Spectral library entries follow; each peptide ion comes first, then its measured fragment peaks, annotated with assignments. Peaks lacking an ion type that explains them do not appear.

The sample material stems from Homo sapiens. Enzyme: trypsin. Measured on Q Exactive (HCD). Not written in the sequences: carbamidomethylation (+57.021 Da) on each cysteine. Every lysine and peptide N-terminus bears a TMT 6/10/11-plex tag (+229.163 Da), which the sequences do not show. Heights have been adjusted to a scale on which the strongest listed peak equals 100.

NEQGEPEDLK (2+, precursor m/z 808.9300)
1273.647: 10 y9,
1241.584: 7 b9,
1144.607: 8 y8,
1128.502: 54 b8,
1127.588: 3 y8-NH3,
1126.595: 3 y8-H2O,
1111.473: 7 b8-NH3,
1013.471: 9 b7,
959.530: 3 y6,
830.482: 84 y5,
800.420: 17 parent-NH3 2+,
799.927: 7 parent-H2O 2+,
787.378: 81 b5,
770.350: 3 b5-NH3,
759.384: 38 a5,
658.336: 26 b4,
604.388: 21 y3,
601.316: 34 b3,
573.319: 16 a3,
489.360: 99 y2,
473.256: 47 b2,
445.261: 22 a2,
376.276: 44 y1,
344.213: 34 b1,
342.129: 12 int(PED),
316.219: 8 a1,
230.170: 100 whole tag
Match confidence: almost certain